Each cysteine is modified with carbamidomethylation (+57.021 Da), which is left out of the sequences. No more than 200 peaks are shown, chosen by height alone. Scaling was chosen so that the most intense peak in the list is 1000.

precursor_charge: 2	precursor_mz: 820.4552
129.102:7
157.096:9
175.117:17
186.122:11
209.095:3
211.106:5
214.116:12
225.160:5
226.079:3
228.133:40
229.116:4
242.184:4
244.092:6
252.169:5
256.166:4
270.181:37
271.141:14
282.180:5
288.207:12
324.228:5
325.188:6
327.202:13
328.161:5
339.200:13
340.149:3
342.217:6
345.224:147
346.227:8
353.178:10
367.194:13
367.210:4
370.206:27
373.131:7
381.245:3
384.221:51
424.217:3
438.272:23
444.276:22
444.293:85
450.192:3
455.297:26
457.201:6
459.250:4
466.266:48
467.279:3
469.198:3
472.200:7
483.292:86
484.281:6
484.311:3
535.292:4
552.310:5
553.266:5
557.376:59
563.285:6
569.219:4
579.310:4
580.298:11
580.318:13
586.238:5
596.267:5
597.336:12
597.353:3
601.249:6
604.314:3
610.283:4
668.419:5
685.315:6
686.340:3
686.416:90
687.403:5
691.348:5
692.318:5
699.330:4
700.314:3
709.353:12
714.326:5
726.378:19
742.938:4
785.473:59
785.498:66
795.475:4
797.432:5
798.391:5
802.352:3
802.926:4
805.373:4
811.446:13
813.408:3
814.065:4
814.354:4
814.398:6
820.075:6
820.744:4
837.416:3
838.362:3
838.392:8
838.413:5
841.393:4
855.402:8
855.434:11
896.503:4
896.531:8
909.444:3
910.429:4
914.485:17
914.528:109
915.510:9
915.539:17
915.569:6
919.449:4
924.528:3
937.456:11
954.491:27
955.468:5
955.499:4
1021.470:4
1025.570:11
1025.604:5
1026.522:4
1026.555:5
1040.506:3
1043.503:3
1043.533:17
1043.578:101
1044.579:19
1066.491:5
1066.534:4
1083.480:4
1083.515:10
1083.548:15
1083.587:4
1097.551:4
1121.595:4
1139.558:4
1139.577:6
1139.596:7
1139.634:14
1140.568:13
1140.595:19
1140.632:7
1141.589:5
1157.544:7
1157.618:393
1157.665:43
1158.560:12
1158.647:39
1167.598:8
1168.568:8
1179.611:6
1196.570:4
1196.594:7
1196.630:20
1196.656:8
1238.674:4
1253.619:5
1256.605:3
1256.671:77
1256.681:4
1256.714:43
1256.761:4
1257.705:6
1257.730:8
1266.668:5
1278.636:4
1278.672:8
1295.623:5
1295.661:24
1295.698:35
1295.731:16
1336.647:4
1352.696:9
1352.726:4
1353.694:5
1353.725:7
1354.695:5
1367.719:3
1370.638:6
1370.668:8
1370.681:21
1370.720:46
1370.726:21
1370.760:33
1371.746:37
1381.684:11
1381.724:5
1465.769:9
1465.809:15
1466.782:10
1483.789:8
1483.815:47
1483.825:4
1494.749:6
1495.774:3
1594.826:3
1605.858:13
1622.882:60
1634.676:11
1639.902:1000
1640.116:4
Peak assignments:
- y1 +R, 175.12
- y2 +I, 288.21
- y3 +G, 345.22
- y4 +V, 444.29
- y5 +I, 557.38
- y6 +E, 686.42
- y7 +V, 785.50
- y8 +E, 914.53
- y9 +E, 1043.58
- y10 +N, 1157.62
- y10++, 579.31
- y11 +V, 1256.67
- y12 +N, 1370.73
- y13 +I, 1483.82
- b2 +GV, 157.10
- b3 +I, 270.18
- b4 +N, 384.22
- b5 +V, 483.29
- b6 +N, 597.34
- b7 +E, 726.38
- b8 +E, 855.43
- b9 +V, 954.49
- b10 +E, 1083.55
- b11 +I, 1196.63
- b12 +V, 1295.70
- b13 +G, 1352.70
- b14 +I, 1465.81
- y6-H2O, 668.42
- y8-H2O, 896.53
- y9-H2O, 1025.57
- y9-NH3, 1026.56
- y10-H2O, 1139.63
- y10-NH3, 1140.60
- y11-H2O, 1238.67
- y12-H2O, 1352.73
- y12-NH3, 1353.73
- y13-NH3, 1466.78
- b3-H2O, 252.17
- b4-NH3, 367.19
- b5-NH3, 466.27
- b6-NH3, 580.32
- b7-NH3, 709.35
- b8-H2O, 837.42
- b8-NH3, 838.39
- b9-NH3, 937.46
- b10-NH3, 1066.49
- b11-NH3, 1179.61
- b12-NH3, 1278.67
- a2, 129.10
- a3, 242.18
- a5, 455.30
- parent-H2O++, 811.45
- parent, 1639.90
- int NV-CO, 186.12
- int EV-H2O, 211.11
- int NV, 214.12
- int NE-H2O, 226.08
- int IN, 228.13
- int EV, 229.12
- int NE, 244.09
- int VIN, 327.20
- int NVN, 328.16
- int NEE, 373.13
- int NVNE, 457.20
- int VNEE, 472.20
- y3 isotope, 346.23
- y8 isotope, 915.54
- b9 isotope, 955.50
- y9 isotope, 1044.58
- y10-H2O isotope, 1140.63
- y10-NH3 isotope, 1141.59
- b13 isotope, 1353.69
- b13 2nd isotope, 1354.70
Top candidate: GVINVNEEVEIVGIR - 99%
Mods: none | Chemical formula: C71H122N20O24 | Monoisotopic mass: 1638.8941 Da | Intensity explained: 73%

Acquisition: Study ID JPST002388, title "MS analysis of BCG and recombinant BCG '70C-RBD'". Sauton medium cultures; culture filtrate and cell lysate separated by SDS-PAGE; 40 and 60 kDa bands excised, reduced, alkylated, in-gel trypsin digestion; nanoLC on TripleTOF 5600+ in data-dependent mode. The sample: organism: Mycobacterium bovis BCG; medium: Sauton medium; extract: SDS-PAGE gel band, in-gel trypsin digest. Digestion of the proteins employed trypsin. Data acquired on TripleTOF 5600.